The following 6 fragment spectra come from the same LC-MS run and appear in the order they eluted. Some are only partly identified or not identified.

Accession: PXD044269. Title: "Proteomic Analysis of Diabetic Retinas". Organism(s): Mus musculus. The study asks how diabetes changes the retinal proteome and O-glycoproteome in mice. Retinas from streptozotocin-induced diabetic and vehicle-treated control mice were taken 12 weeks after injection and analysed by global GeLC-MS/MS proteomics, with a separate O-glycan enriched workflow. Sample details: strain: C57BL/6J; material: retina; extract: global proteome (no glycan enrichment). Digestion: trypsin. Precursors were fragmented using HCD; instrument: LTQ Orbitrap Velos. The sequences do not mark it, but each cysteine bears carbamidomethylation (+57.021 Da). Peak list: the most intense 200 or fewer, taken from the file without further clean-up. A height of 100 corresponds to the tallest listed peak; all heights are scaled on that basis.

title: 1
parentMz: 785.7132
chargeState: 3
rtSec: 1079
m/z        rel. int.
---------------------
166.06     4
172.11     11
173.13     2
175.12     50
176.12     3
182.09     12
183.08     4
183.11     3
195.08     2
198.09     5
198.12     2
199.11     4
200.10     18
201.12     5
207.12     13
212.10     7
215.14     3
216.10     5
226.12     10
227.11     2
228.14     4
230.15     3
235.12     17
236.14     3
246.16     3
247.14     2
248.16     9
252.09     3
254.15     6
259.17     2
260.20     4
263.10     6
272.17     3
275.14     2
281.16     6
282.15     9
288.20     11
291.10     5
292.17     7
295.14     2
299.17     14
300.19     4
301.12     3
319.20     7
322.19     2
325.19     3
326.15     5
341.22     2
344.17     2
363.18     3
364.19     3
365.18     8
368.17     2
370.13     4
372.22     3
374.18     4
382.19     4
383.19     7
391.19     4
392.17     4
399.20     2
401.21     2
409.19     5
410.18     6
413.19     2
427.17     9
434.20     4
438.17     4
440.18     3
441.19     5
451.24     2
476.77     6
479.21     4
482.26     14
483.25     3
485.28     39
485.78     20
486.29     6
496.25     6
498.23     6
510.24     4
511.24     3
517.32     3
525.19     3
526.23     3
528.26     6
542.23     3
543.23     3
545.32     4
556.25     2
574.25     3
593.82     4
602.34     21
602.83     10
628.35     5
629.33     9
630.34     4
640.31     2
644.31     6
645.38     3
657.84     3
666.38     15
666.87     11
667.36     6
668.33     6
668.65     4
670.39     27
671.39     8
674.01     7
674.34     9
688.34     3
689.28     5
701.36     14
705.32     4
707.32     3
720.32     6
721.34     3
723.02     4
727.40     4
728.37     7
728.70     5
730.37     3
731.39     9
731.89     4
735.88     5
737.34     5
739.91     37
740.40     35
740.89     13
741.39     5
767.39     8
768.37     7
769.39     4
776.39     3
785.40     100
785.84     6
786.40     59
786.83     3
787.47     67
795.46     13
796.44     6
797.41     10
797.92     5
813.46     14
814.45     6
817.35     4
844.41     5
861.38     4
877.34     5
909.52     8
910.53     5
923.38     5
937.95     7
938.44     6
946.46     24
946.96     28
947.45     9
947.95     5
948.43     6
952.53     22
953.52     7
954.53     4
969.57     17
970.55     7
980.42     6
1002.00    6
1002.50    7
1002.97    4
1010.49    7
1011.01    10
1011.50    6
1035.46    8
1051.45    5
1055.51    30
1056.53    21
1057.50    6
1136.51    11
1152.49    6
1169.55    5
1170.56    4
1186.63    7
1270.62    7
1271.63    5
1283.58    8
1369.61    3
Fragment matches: 175.12 (y1), 485.28 (y8²⁺), 739.91 (y13²⁺), 946.96 (y17²⁺ iso1), 946.46 (y17²⁺), 952.53 (y8-NH3), 602.34 (y10²⁺), 485.78 (y8²⁺ iso1), 969.57 (y8), 666.38 (y12²⁺), 666.87 (y12²⁺ iso1), 226.12 (GAP internal), 797.41 (y14²⁺), 731.39 (y13-NH3²⁺), 674.34 (y18³⁺ iso1), 1010.49 (y18²⁺), 674.01 (y18³⁺), 1186.63 (y10-NH3), 937.95 (y17-NH3²⁺), 1002.50 (y18-NH3²⁺ iso1), 1002.00 (y18-NH3²⁺), 476.77 (y8-NH3²⁺), 938.44 (y17-NH3²⁺ iso1), 486.29 (y8²⁺ iso2), 797.92 (y14²⁺ iso1), 877.34 (b8), 628.35 (y5-NH3), 731.89 (y13-NH3²⁺ iso1), 593.82 (y10-NH3²⁺), 657.84 (y12-NH3²⁺), 363.18 (HPQ internal), 325.19 (PQV internal), 517.32 (y4), 176.12 (y1 iso1), 645.38 (y5), 259.17 (y4²⁺)
Putative IDs:
1. GDYKD(-18.01)NSDFGAPHPQVQSVRR [25%]
2. GDYKDNS(-18.01)DFGAPHPQVQSVRR [10%]
3. none of these [65%]
The site of the modification is ambiguous.

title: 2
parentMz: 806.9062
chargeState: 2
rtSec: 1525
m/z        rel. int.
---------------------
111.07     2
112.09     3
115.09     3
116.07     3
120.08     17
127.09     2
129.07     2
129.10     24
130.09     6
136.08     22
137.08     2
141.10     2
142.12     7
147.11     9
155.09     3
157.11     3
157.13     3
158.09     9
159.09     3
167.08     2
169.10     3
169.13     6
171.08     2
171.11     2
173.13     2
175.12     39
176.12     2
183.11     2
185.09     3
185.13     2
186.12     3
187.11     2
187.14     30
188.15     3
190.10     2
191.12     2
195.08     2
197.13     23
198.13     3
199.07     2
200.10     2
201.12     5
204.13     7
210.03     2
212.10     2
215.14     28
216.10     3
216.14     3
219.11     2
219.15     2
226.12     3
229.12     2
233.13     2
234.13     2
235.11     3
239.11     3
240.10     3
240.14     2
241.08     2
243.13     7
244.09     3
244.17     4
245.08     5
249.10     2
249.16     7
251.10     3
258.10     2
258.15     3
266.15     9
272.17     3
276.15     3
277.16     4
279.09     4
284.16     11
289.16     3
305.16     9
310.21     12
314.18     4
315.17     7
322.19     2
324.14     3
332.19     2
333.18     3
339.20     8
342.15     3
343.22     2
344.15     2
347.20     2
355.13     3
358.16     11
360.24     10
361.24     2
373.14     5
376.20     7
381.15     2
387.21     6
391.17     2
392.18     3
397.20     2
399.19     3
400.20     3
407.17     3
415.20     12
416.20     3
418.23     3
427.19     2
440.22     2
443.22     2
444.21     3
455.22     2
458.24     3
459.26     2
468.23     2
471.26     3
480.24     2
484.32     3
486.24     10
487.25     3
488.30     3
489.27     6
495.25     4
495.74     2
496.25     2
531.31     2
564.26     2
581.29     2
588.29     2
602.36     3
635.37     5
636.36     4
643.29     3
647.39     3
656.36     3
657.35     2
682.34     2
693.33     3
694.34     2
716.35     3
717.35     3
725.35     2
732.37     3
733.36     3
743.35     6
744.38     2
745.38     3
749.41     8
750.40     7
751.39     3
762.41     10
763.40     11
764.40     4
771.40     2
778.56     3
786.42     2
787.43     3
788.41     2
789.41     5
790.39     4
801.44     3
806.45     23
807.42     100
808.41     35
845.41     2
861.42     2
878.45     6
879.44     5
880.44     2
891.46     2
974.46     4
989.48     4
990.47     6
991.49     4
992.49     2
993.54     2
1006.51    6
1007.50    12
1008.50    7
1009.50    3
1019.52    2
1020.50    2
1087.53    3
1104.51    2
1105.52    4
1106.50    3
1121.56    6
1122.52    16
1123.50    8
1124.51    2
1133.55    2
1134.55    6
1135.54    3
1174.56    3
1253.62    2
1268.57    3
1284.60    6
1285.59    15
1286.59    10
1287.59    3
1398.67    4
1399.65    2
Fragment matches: 175.12 (y1), 187.14 (a2), 215.14 (b2), 197.13 (b2-H2O), 136.08 (imm Y), 120.08 (imm F), 1122.52 (y9), 1285.59 (y10), 1007.50 (y8), 310.21 (b3-H2O), 360.24 (y3), 1286.59 (y10 iso1), 158.09 (y1-NH3), 750.40 (y6), 315.17 (Q(+0.98)GK internal), 1008.50 (y8 iso1), 489.27 (y4), 990.47 (y8-NH3), 879.44 (y7), 989.48 (y8-H2O), 636.36 (y5), 1398.67 (y11), 495.25 (y8-H2O²⁺), 392.18 (IYD internal), 188.15 (a2 iso1), 1287.59 (y10 iso2), 186.12 (GK internal), 1268.57 (y10-NH3), 643.29 (y10²⁺), 112.09 (imm R-NH3), 733.36 (y6-NH3), 1009.50 (y8 iso2), 198.13 (b2-H2O iso1), 1106.50 (b9-H2O), 176.12 (y1 iso1), 343.22 (y3-NH3), 861.42 (y7-H2O), 1104.51 (y9-H2O), 588.29 (b5-H2O), 137.08 (imm Y iso1), 845.41 (b7-H2O), 495.74 (y8-NH3²⁺), 361.24 (y3 iso1), 880.44 (y7 iso1), 440.22 (y7²⁺)
Putative IDs:
1. ITIYDQENFQ(+0.98)GKR [40%]
2. ITIYDQ(+0.98)ENFQGKR [30%]
3. ITIYDQEN(+0.98)FQGKR [25%]
The site of the modification is ambiguous.

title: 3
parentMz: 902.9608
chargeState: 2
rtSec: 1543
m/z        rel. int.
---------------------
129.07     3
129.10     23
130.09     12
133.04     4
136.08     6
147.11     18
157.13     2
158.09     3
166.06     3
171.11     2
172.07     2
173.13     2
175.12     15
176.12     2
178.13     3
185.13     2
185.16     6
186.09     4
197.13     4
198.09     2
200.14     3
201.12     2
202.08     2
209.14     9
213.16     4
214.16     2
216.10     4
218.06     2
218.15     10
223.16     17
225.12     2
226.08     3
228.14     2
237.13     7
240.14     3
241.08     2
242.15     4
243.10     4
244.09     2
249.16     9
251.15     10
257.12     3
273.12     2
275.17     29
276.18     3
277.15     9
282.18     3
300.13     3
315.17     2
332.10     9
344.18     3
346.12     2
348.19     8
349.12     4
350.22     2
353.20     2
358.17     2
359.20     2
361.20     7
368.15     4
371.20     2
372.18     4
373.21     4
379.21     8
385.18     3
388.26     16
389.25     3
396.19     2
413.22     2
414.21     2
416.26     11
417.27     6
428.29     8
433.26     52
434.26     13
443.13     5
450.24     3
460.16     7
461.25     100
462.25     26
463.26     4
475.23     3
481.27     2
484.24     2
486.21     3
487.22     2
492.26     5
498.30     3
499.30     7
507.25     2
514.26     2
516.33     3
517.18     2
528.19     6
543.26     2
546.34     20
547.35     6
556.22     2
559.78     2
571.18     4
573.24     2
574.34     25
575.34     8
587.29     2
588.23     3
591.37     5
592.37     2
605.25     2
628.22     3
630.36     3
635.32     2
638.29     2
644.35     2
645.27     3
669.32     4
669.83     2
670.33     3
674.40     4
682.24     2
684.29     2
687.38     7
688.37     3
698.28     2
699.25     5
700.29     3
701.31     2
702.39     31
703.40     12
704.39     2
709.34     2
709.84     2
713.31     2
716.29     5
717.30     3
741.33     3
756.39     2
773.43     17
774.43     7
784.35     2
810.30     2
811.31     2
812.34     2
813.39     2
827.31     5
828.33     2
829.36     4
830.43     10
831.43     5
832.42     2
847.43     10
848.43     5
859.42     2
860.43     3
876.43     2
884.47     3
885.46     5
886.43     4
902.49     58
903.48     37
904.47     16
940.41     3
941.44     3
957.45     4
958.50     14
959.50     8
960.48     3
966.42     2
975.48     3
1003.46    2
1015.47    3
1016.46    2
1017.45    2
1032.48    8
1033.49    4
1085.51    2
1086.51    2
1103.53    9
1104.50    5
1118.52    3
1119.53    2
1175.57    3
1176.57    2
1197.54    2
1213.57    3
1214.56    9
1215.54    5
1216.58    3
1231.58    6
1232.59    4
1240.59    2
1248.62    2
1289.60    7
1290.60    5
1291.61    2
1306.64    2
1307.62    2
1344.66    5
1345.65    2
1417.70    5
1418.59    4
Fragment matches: 461.25 (b4), 433.26 (a4), 702.39 (b6), 275.17 (y3), 462.25 (b4 iso1), 574.34 (b5), 129.10 (y1-H2O), 546.34 (a5), 147.11 (y1), 773.43 (b7), 223.16 (HI-CO internal), 388.26 (y4), 958.50 (b9), 434.26 (a4 iso1), 130.09 (y1-NH3), 703.40 (b6 iso1), 218.15 (y2), 251.15 (HI internal), 847.43 (y16²⁺), 1103.53 (y11), 209.14 (VH-CO internal), 1214.56 (y12-NH3), 332.10 (CGN internal), 959.50 (b9 iso1), 1032.48 (y10), 379.21 (HIQ internal), 575.34 (b5 iso1), 460.16 (QCGN internal), 774.43 (b7 iso1), 1289.60 (b12), 687.38 (y7), 237.13 (VH internal), 547.35 (a5 iso1), 185.16 (IV-CO internal), 1231.58 (y12), 1290.60 (b12 iso1), 1344.66 (y13), 1033.49 (y10 iso1), 1232.59 (y12 iso1), 242.15 (IQ internal), 197.13 (a2), 186.09 (GQ internal), 463.26 (b4 iso2), 213.16 (IV internal), 133.04 (imm C(cam)), 674.40 (a6), 450.24 (HIQA internal), 276.18 (y3 iso1), 630.36 (y6), 129.07 (AG internal), 385.18 (QAGQ internal), 1175.57 (b11), 200.14 (y2-H2O), 1015.47 (y10-NH3), 975.48 (y9), 300.13 (GNQ internal), 346.12 (GQC internal), 172.07 (GN internal), 709.34 (b13²⁺), 171.11 (IG internal), 350.22 (IVH internal), 559.78 (b10²⁺), 1086.51 (y11-NH3), 214.16 (IQ-CO internal), 225.12 (b2), 709.84 (b13²⁺ iso1), 201.12 (y2-NH3), 1176.57 (b11 iso1), 218.06 (CG internal), 756.39 (b7-NH3), 1291.61 (b12 iso2)
Putative IDs:
1. (-18.01)-EIVHIQAGQCGNQIGAK [45%]
2. (-18.01)-EIVHLQAGQCGNQIGAK [45%]
Mass alone cannot separate the I and L versions.

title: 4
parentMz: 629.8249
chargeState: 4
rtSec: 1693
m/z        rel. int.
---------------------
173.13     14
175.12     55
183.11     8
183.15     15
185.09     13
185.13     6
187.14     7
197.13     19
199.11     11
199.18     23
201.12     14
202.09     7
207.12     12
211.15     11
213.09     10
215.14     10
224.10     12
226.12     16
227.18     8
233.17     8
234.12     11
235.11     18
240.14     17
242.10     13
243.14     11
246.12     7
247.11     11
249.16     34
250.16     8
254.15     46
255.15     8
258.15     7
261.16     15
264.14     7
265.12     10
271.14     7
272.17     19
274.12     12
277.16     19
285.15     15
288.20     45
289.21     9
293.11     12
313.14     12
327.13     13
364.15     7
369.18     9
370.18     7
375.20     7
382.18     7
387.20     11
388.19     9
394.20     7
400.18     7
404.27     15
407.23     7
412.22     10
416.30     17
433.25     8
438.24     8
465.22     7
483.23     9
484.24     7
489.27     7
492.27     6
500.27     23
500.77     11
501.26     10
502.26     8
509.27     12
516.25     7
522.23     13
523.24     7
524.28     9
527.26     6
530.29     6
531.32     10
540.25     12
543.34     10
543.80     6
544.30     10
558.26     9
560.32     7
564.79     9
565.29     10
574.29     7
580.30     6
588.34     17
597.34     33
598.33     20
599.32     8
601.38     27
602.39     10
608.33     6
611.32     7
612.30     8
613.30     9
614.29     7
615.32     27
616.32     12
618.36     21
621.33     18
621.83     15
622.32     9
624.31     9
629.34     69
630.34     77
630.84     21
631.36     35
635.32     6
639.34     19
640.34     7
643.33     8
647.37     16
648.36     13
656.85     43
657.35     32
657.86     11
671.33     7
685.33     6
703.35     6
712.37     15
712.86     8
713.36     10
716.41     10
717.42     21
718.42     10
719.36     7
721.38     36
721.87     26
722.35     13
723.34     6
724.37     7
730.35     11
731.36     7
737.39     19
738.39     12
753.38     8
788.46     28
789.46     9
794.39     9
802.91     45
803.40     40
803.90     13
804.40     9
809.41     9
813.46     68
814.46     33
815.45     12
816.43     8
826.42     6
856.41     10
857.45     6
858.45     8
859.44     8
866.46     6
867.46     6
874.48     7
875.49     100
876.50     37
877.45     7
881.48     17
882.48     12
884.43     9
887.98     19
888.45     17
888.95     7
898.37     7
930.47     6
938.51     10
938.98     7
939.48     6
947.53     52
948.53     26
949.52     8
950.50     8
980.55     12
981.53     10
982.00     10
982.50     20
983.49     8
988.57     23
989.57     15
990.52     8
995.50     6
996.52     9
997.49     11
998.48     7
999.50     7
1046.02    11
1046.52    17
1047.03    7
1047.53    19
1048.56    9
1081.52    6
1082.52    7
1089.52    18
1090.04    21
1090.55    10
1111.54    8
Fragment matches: 175.12 (y1), 802.91 (y13²⁺), 656.85 (y11²⁺), 803.40 (y13²⁺ iso1), 721.38 (y12²⁺), 657.35 (y11²⁺ iso1), 615.32 (y5), 721.87 (y12²⁺ iso1), 500.27 (y8²⁺), 982.50 (y8-NH3), 1089.52 (y20²⁺), 621.33 (y10²⁺), 1046.52 (y19²⁺ iso1), 621.83 (y10²⁺ iso1), 404.27 (y3), 712.37 (y12-H2O²⁺), 803.90 (y13²⁺ iso2), 1046.02 (y19²⁺), 657.86 (y11²⁺ iso2), 730.35 (y6), 981.53 (y8-H2O), 713.36 (y12-NH3²⁺ iso1), 982.00 (y17²⁺), 565.29 (y9²⁺ iso1), 794.39 (y13-NH3²⁺), 564.79 (y9²⁺), 712.86 (y12-NH3²⁺), 1111.54 (y9-NH3), 438.24 (y11³⁺), 1047.03 (y19²⁺ iso2), 400.18 (PSGAS internal), 724.37 (b9-H2O), 364.15 (YEA internal), 999.50 (b20-H2O²⁺)
Putative IDs:
1. AAVPSGASTGIYEALELRDND(-18.01)KTR [65%]
2. AAVPSGASTGIYEALELRDNDKT(-18.01)R [10%]
3. AAVPSGASTGIYEALELRD(-18.01)NDKTR [10%]
4. none of these [15%]
The site of the modification is ambiguous.

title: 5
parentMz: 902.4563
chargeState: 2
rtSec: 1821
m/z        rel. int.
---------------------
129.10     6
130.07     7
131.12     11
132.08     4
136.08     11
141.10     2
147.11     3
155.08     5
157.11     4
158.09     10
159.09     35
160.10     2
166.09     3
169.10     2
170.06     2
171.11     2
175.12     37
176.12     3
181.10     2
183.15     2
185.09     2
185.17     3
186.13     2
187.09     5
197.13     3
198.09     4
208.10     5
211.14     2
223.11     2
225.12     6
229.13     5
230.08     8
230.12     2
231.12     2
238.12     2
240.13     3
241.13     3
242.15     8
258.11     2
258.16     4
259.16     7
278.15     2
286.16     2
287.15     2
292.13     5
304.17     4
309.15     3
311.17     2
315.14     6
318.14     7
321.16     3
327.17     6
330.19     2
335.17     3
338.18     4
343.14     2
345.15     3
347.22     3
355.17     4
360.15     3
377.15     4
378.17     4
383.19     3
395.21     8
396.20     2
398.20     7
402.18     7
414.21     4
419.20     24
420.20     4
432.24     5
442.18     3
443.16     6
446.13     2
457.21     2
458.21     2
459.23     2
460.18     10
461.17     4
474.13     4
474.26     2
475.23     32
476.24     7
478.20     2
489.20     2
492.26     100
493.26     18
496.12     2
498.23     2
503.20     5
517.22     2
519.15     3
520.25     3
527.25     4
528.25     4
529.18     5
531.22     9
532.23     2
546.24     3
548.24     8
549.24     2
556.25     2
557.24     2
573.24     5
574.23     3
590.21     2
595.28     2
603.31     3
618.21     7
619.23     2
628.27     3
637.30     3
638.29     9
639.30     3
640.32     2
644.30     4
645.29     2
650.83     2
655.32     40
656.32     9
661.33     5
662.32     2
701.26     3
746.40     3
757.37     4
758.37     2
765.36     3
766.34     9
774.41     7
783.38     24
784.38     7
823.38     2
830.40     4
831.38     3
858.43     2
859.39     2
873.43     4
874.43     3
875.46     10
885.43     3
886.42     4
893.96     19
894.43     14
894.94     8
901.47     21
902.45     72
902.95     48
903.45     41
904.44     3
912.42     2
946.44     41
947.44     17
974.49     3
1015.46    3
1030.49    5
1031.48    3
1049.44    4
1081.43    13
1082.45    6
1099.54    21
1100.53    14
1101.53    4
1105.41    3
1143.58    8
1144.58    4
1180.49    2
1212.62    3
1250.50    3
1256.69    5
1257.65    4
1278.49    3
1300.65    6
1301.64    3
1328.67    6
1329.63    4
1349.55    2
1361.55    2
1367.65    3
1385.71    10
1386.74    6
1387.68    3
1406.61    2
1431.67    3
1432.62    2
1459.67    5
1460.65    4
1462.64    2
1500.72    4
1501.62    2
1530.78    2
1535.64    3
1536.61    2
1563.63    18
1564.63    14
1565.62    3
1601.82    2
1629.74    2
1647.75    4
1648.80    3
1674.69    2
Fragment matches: 902.45 (parent²⁺), 902.95 (parent²⁺ iso1), 903.45 (parent²⁺ iso2), 175.12 (y1), 419.20 (b3), 893.96 (parent-NH3²⁺), 158.09 (y1-NH3), 1385.71 (y13), 531.22 (b4-NH3), 1143.58 (y11), 548.24 (b4), 774.41 (b6), 402.18 (b3-NH3), 1328.67 (b12), 1300.65 (a12), 1030.49 (y10), 1256.69 (y12), 229.13 (y2-NH3), 661.33 (b5), 1459.67 (b13), 886.42 (b7-NH3), 1500.72 (y14), 420.20 (b3 iso1), 644.30 (b5-NH3), 974.49 (b8), 176.12 (y1 iso1), 1031.48 (y10 iso1), 287.15 (b2-NH3), 459.23 (y4-NH3), 549.24 (b4 iso1)
Putative IDs:
1. RFDEILEASD(-18.01)GIMVAR [60%]
2. RFDEILEAS(-18.01)DGIMVAR [20%]
3. none of these [20%]
The site of the modification is ambiguous.

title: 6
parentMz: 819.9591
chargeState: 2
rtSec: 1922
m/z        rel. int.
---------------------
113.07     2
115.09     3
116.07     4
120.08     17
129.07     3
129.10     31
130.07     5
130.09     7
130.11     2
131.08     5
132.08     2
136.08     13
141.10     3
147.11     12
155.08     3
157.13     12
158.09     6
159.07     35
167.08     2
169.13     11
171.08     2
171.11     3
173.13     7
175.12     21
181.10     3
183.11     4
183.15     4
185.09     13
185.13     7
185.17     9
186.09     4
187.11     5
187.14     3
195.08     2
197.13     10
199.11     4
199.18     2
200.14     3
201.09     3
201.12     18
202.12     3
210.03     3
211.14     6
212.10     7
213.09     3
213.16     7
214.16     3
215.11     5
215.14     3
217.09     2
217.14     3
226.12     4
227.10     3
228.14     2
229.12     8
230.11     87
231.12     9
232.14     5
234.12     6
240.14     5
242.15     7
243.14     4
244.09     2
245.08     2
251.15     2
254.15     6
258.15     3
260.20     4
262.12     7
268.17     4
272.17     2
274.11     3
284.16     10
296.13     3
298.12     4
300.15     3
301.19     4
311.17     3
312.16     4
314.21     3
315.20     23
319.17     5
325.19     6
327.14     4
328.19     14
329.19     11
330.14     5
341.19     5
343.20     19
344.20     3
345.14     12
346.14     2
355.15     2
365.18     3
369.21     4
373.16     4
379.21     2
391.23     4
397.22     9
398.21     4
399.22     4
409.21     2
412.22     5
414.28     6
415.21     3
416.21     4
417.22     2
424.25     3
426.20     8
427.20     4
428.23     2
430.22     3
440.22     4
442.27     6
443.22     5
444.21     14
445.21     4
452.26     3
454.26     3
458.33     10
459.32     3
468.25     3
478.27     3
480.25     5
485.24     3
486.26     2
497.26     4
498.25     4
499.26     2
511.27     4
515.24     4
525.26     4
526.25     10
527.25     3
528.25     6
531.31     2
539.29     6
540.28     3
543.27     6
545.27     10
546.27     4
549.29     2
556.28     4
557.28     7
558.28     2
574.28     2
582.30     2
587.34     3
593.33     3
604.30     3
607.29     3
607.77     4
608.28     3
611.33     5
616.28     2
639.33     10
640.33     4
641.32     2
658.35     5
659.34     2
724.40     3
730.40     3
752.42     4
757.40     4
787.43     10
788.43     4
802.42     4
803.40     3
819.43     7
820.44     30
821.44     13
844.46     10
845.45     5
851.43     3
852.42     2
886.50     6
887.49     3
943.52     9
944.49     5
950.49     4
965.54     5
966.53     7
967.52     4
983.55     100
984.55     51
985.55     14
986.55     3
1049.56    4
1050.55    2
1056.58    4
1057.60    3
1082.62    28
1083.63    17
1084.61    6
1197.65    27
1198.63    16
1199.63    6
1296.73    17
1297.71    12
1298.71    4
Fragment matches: 983.55 (y9), 230.11 (b3), 984.55 (y9 iso1), 1082.62 (y10), 1197.65 (y11), 315.20 (a4), 175.12 (y1), 343.20 (b4), 1296.73 (y12), 1083.63 (y10 iso1), 985.55 (y9 iso2), 526.25 (PVGEE(+14.02) internal), 787.43 (y7), 231.12 (b3 iso1), 557.28 (b6), 212.10 (b3-H2O), 242.15 (GAI internal), 966.53 (y9-NH3), 886.50 (y8), 254.15 (PVG internal), 539.29 (b6-H2O), 325.19 (b4-H2O), 442.27 (b5), 158.09 (y1-NH3), 965.54 (y9-H2O), 232.14 (y2), 131.08 (a2), 399.22 (AIVD internal), 788.43 (y7 iso1), 527.25 (PVGEE(+14.02) internal iso1), 344.20 (b4 iso1), 202.12 (a3), 986.55 (y9 iso3), 424.25 (b5-H2O), 730.40 (y6), 558.28 (b6 iso1)
Putative IDs:
1. TGAIVDVPVGEE(+14.02)LLGR [45%]
2. TGAIVDVPVGE(+14.02)ELLGR [45%]
3. none of these [10%]
The site of the modification is ambiguous.